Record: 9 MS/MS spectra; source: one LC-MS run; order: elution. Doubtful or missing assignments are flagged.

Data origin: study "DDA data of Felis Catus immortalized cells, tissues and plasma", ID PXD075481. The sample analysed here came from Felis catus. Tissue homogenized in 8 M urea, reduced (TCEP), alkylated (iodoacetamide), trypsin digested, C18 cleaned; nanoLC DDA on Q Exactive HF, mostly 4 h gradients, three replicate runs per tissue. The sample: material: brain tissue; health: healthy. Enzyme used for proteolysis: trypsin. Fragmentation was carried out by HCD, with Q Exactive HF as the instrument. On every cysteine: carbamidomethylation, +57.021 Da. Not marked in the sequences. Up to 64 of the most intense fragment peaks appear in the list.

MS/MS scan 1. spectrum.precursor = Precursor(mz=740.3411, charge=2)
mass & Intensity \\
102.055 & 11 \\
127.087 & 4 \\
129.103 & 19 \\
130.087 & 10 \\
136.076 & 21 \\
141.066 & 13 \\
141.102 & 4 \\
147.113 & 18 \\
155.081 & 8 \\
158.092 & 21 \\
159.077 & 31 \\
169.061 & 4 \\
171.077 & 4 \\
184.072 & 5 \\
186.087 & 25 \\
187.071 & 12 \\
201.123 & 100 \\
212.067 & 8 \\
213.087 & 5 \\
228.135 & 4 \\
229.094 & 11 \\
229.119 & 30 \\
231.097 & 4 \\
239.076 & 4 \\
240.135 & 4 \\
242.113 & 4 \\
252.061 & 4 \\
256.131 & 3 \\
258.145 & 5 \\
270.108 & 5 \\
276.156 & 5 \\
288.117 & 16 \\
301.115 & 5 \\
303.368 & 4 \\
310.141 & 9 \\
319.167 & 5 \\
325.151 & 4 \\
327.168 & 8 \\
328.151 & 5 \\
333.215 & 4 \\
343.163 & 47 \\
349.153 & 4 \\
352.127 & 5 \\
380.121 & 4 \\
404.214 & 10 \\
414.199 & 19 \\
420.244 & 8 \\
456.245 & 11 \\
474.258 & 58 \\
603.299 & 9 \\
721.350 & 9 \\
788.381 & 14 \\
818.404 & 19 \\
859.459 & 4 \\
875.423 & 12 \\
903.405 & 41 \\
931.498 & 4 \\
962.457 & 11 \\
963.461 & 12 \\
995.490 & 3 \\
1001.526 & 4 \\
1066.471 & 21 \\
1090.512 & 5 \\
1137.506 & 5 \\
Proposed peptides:
1. DINAYN(deam)GQEPTEK [0.99]
Modifications: deamidation on N6
Chemical formula: C62H94N16O26
Monoisotopic mass: 1478.6525 Da
Protein: Peroxiredoxin-6 (PRDX6, A0ABI7WE97)
Species: Felis catus
Order not shown by the fragments: D1-I2, G7-Q8, P10-T11
Ion assignments:
E immonium	102.06
y_1-H2O	129.10
y_1-NH3	130.09
Y immonium	136.08
y_1	147.11
int. NA-CO	158.09
int. NA	186.09
a_2	201.12
int. TE-H2O	213.09
int. IN	228.14
b_2	229.12
int. TE	231.10
y_2-H2O	258.15
y_2	276.16
int. N(deam)GQ	301.12
int. EPT-H2O	310.14
b_3-H2O	325.15
int. EPT	328.15
b_3	343.16
int. NAY	349.15
b_4	414.20
y_4-H2O	456.25
y_4	474.26
y_5	603.30
y_7	788.38
y_8	903.41
y_9	1066.47
y_10	1137.51

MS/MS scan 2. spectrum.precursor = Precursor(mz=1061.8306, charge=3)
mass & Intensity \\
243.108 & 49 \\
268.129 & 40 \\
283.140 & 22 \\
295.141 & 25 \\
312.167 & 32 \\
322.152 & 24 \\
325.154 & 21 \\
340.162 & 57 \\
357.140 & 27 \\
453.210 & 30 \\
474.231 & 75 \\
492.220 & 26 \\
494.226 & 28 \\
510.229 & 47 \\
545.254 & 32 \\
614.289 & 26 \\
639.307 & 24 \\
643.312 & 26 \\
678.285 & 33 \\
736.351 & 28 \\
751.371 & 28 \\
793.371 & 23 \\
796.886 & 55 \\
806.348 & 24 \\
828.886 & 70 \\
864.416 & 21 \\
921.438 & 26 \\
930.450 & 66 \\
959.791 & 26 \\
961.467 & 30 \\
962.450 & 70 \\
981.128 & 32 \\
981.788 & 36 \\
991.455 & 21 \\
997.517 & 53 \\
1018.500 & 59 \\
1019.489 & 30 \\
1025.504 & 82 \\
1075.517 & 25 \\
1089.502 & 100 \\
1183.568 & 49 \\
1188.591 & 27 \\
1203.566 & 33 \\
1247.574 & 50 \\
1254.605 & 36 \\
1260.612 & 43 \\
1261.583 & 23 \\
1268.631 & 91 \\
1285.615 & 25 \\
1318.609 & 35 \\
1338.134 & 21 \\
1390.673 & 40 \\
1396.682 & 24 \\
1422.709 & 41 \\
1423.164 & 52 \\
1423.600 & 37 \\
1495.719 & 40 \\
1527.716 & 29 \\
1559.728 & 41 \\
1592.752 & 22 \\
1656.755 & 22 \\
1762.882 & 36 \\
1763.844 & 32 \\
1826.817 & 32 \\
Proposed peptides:
1. GGAGPP(ox)GPEGGKGPAGPP(ox)GPP(ox)GAAGTP(ox)GLQGM(ox)P(ox)GER [0.35]
Ion assignments:
b_4	243.11
int. GPP(ox)	268.13
int. GAGP	283.14
a_5	312.17
b_5-H2O	322.15
int. GPP(ox)G	325.15
b_5	340.16
b_6	453.21
y_4	474.23
b_7-H2O	492.22
int. PP(ox)GPE	494.23
b_7	510.23
y_10(2+)	545.25
y_6-CH4SO	614.29
y_6	678.29
y_17-CH4SO(2+)	796.89
y_7	806.35
y_17(2+)	828.89
y_20-CH4SO(2+)	930.45
y_20(2+)	962.45
y_10-CH4SO	1025.50
y_10	1089.50
y_12-CH4SO	1183.57
b_15	1203.57
y_12	1247.57
y_13-CH4SO	1254.61
b_16	1260.61
y_13	1318.61
y_16-CH4SO	1495.72
b_19	1527.72
y_16	1559.73
y_17	1656.76
y_19	1826.82

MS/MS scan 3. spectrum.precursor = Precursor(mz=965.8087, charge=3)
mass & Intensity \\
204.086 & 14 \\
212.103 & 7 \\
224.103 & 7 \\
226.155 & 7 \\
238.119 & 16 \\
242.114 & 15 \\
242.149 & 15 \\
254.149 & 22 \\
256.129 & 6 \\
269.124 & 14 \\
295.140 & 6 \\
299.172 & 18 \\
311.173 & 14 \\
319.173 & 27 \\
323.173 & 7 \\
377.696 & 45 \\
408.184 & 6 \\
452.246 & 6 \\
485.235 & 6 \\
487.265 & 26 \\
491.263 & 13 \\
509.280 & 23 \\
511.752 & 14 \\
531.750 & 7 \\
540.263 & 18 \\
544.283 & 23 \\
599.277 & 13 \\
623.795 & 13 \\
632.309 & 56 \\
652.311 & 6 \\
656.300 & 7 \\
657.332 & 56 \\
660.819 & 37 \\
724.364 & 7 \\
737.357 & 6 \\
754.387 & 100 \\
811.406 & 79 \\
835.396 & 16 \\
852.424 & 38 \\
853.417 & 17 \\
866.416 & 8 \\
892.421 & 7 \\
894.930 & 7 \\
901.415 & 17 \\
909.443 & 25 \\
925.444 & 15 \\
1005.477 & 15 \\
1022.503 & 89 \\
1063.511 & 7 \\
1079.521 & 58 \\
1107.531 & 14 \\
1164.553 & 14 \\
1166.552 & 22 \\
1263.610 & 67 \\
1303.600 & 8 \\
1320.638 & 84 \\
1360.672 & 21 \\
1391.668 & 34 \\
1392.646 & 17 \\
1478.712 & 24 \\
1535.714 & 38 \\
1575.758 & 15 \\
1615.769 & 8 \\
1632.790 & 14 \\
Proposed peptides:
1. GP(ox)KGENGPVGPTGPVGSAGPSGPNGPP(ox)GPAGSR [0.65]
Ion assignments:
int. PN	212.10
int. GPS-H2O	224.10
int. GPT-H2O	238.12
int. GPS	242.11
int. P(ox)K	242.15
int. GPV	254.15
int. GPT	256.13
int. NGP	269.12
b_3	299.17
int. GPVG	311.17
y_3	319.17
y_8(2+)	377.70
b_5	485.24
y_5	487.27
y_11(2+)	511.75
y_12-NH3(2+)	531.75
y_12(2+)	540.26
y_6	544.28
b_6	599.28
y_14-NH3(2+)	623.80
y_14(2+)	632.31
y_15-NH3(2+)	652.31
b_7	656.30
y_7	657.33
y_15(2+)	660.82
y_8-NH3	737.36
y_8	754.39
y_9	811.41
b_9-NH3	835.40
b_9	852.42
y_20(2+)	866.42
b_10-NH3	892.42
y_21(2+)	894.93
b_10	909.44
y_10	925.44
y_11-NH3	1005.48
y_11	1022.50
y_25-NH3(2+)	1063.51
y_12	1079.52
b_12	1107.53
b_13	1164.55
y_13	1166.55
y_14	1263.61
y_15-NH3	1303.60
y_15	1320.64
b_15	1360.67
y_16	1391.67
y_17	1478.71
y_18	1535.71
b_18	1575.76
b_19-NH3	1615.77
b_19	1632.79

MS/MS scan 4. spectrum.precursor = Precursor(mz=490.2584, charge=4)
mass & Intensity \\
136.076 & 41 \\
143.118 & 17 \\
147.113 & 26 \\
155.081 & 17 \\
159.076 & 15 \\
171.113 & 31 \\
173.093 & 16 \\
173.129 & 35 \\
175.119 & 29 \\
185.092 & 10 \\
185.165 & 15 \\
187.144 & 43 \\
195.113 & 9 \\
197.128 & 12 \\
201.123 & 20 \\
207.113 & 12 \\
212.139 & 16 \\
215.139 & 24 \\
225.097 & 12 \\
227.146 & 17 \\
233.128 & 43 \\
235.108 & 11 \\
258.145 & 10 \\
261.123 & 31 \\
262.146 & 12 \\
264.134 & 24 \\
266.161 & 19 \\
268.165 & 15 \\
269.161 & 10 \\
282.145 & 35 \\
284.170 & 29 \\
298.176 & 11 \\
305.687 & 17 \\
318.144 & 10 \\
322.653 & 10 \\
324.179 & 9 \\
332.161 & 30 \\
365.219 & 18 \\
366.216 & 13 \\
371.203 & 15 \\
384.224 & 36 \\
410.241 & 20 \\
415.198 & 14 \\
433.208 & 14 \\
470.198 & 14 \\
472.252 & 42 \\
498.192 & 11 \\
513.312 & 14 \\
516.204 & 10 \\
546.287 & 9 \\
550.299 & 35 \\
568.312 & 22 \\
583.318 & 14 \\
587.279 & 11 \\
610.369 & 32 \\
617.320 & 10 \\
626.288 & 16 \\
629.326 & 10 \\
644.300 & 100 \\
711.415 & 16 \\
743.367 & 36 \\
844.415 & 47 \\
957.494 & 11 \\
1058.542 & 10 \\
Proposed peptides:
1. GTKPPSPYATLTVGDTSHK selected as M+1 [0.99]
Modifications: none
Chemical formula: C86H137N23O29
Monoisotopic mass: 1955.9953 Da
Protein: Extended synaptotagmin 1 (ESYT1, A0ABI7ZPZ3)
Species: Felis catus
Order not shown by the fragments: G1-T2, K3-P4, P5-S6, P7-A9
Ion assignments:
Y immonium	136.08
y_1	147.11
int. AT-H2O	155.08
b_2	159.08
int. AT	173.09
int. TV-CO	173.13
int. PS	185.09
int. TL-CO	187.14
int. PP	195.11
int. TL-H2O	197.13
int. TV	201.12
int. YA-CO	207.11
int. TL	215.14
int. SH	225.10
int. PY-CO	233.13
int. YA	235.11
int. TVG	258.15
int. PY	261.12
y_2-H2O	266.16
b_3-H2O	269.16
y_8(3+)	282.15
y_2	284.17
y_6(2+)	322.65
b_7-H2O(2+)	324.18
int. PYA	332.16
b_4-H2O	366.22
y_3	371.20
b_4	384.22
int. KPPS	410.24
int. PYAT	433.21
y_4	472.25
b_6-H2O	550.30
b_6	568.31
y_5	587.28
y_6-H2O	626.29
y_6	644.30
y_7	743.37
y_8	844.42
y_9	957.49
y_10	1058.54

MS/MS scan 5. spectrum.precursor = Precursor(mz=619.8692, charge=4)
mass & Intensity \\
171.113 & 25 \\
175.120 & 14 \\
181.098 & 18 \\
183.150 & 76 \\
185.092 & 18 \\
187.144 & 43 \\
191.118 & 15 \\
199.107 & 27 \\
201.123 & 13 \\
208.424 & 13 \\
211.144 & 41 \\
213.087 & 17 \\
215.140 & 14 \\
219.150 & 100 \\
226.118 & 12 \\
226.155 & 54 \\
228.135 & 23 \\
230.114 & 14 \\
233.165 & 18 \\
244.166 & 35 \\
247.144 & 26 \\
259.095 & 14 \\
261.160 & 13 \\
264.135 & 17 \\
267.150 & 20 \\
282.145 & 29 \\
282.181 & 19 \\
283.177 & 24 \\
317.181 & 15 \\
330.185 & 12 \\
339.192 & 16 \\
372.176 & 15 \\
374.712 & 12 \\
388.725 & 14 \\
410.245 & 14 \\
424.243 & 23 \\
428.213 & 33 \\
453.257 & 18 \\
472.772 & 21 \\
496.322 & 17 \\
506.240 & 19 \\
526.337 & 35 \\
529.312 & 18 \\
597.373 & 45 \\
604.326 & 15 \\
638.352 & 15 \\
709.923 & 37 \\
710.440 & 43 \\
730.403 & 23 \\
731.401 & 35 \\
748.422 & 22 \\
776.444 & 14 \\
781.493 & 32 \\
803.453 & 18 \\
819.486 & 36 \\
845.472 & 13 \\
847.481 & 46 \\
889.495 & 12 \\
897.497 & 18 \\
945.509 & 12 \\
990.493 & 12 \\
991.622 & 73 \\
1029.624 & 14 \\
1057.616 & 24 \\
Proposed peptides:
1. APQRPPTVPLPTTQPLALAGPKPK selected as M+1 [0.90]
Modifications: none
Chemical formula: C114H191N31O30
Monoisotopic mass: 2474.4373 Da
Protein: non-specific serine/threonine protein kinase (CDC42BPB, A0ABI7X6C2)
Species: Felis catus
Order not shown by the fragments: A1-R4, P5-T7, P11-Q14, P15-L16, A17-L18, G20-K22, P23-K24
Ion assignments:
int. AGP	226.12
y_2-H2O	226.16
y_2	244.17
int. PLA	282.18
int. GPK	283.18
b_7(2+)	374.71
b_8(2+)	424.24
int. PTTQ	428.21
b_4	453.26
b_9(2+)	472.77
y_10(2+)	496.32
y_5	526.34
b_10(2+)	529.31
y_6	597.37
int. PLPTTQ	638.35
y_14(2+)	709.92
b_7-H2O	730.40
b_7-H2O iso1	731.40
y_8	781.49
a_8	819.49
b_8	847.48
a_10	1029.62
b_10	1057.62

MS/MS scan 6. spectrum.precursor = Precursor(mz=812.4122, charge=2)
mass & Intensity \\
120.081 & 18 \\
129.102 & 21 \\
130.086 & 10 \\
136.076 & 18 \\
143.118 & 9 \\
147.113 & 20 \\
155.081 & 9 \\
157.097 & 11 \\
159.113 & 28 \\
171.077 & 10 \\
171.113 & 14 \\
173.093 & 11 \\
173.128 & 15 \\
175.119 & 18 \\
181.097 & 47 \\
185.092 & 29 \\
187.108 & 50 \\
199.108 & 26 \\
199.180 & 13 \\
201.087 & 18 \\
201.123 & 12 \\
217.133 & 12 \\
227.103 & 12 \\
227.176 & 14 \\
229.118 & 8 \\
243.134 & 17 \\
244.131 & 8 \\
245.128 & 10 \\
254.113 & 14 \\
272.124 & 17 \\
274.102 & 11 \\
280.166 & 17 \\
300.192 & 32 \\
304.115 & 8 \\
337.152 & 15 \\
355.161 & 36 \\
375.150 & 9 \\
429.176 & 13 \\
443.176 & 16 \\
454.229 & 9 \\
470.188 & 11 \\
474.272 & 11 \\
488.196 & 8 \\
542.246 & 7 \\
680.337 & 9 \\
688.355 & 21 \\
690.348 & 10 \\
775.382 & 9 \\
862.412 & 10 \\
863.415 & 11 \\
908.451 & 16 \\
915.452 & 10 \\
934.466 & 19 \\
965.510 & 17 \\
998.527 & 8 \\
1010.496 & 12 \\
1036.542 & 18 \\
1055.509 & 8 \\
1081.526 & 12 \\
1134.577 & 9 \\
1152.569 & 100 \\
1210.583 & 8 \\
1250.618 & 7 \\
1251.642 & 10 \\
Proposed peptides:
1. SSPTVPFVEFSSSPR [0.98]
Modifications: none
Chemical formula: C73H110N18O24
Monoisotopic mass: 1622.7940 Da
Protein: LIM and calponin homology domains 1 (LIMCH1, A0ABI7ZIM3)
Species: Felis catus
Order not shown by the fragments: S1-P3, V8-E9, F10-P14
Ion assignments:
F immonium	120.08
y_1	175.12
a_3	244.13
b_3-H2O	254.11
b_3	272.12
b_4-H2O	355.16
b_5-H2O	454.23
y_6	680.34
y_8	908.45
y_9	1055.51
y_10	1152.57
y_11	1251.64

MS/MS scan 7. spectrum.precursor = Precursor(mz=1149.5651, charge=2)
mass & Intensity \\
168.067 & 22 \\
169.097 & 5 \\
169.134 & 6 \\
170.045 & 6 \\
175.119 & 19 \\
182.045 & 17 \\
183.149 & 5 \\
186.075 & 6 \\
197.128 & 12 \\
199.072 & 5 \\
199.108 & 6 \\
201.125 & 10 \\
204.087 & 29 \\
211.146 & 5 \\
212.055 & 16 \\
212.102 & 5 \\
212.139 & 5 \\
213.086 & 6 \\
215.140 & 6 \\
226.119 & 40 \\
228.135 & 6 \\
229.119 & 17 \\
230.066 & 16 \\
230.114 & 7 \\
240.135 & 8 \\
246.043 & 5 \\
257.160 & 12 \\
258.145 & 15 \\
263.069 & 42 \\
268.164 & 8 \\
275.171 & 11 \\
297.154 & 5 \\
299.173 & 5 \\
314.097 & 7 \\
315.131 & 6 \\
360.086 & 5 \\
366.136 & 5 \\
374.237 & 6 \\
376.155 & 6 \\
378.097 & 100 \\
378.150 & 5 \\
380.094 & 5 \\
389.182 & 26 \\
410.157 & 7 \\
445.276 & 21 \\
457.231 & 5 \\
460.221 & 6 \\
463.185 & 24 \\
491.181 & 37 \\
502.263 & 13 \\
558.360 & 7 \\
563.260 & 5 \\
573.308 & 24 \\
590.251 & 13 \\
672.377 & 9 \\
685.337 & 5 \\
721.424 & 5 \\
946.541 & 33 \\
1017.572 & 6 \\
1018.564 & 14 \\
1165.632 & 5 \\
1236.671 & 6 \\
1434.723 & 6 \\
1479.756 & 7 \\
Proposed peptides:
1. DM(ox)DLVEVN(deam)EAFAPQYLAVQK selected as M+1 [0.40]
2. DM(ox)DLVEVNEAFAPQ(deam)YLAVQK selected as M+1 [0.35]
3. DM(ox)DLVEVNEAFAPQYLAVQK selected as M+2 [0.15]
Protein: Acetyl-CoA acyltransferase 2 (ACAA2, A0ABI7Y556)
Species: Felis catus
Ion assignments under the best match:
b_2-CH4SO	199.07
y_2-H2O	257.16
y_2-NH3	258.15
b_2	263.07
y_2	275.17
int. APQ	297.15
int. AVQ	299.17
b_3-CH4SO	314.10
b_3-H2O	360.09
y_3	374.24
int. M(ox)DL	376.16
b_3	378.10
int. PQY	389.18
y_4	445.28
int. DLVE	457.23
int. APQY	460.22
a_4	463.19
b_4	491.18
int. PQYL	502.26
y_5	558.36
b_5	590.25
y_6	721.42
y_8	946.54
y_9	1017.57
y_13	1479.76

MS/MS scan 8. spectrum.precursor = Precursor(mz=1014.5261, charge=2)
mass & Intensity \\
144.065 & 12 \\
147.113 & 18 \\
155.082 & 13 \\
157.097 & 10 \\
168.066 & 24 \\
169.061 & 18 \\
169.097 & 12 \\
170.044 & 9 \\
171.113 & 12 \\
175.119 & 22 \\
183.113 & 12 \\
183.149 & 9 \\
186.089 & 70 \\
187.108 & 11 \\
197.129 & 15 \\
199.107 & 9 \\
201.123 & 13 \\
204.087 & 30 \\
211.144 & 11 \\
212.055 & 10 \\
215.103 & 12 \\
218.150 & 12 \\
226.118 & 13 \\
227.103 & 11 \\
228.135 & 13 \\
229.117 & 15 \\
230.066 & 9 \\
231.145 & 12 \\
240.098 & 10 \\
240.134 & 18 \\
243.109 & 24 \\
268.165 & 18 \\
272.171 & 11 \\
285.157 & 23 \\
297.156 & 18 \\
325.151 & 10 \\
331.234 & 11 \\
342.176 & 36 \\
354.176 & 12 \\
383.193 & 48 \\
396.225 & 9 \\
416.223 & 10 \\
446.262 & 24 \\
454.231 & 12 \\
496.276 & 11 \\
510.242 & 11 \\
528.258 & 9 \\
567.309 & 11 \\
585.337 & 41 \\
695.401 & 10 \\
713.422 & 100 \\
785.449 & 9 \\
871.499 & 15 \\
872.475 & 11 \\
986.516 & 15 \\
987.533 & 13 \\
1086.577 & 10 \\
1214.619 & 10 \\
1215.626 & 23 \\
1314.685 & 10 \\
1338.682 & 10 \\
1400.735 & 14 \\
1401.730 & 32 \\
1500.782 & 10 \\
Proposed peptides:
1. LNGGGQIMLNSLHKYEPR selected as M+1 [0.35]
2. GPIQSSGPMIQNYLNRPR [0.15]
3. LN(deam)GGGQIMLNSLHKYEPR [0.10]
4. LNGGGQ(deam)IMLNSLHKYEPR [0.05]
Ion assignments under the best match:
y_1	175.12
b_2	228.14
y_2	272.17
b_3	285.16
b_4-NH3	325.15
b_4	342.18
y_12	1500.78

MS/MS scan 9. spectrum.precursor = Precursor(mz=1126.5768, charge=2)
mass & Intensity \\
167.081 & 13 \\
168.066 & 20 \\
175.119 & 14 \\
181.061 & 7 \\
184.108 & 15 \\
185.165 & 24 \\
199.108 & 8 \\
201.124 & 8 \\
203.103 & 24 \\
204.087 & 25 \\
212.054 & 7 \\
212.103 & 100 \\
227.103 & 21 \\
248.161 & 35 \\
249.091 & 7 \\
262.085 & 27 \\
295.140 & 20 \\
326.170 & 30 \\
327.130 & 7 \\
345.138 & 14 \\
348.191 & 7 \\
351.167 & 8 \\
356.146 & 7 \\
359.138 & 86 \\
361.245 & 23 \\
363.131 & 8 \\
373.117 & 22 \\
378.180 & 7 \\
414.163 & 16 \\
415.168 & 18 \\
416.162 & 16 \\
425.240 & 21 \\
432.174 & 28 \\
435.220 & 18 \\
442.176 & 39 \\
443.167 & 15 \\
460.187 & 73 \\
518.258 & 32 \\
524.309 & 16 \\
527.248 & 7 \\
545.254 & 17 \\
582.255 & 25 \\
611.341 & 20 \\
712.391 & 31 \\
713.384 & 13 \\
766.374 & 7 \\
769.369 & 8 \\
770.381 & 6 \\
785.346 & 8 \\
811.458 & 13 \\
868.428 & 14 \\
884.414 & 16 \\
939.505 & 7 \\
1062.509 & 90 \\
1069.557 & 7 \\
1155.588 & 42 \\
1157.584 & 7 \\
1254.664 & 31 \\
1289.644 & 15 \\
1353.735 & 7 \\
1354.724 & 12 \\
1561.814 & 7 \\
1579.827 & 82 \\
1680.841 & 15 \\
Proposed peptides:
1. LVPN(deam)M(ox)TPEVVSEQVTSYLTK [0.90]
2. LVPNM(ox)TPEVVSEQVTSYLTK selected as M+1 [0.05]
Modifications: deamidation on N4 and oxidation on M5
Chemical formula: C99H162N22O35S
Monoisotopic mass: 2251.1294 Da
Protein: Cytosolic non-specific dipeptidase (CNDP2, A0ABI7X4T6)
Species: Felis catus
Order not shown by the fragments: L1-N4, M5-T6, S11-E12, T19-K20
Ion assignments under the best match:
a_2	185.17
y_2	248.16
int. PEV	326.17
y_3	361.25
b_4	425.24
y_4	524.31
y_5	611.34
y_6	712.39
b_7	770.38
y_7	811.46
y_8	939.51
y_10	1155.59
y_11	1254.66
y_12	1353.74
y_14-H2O	1561.81
y_14	1579.83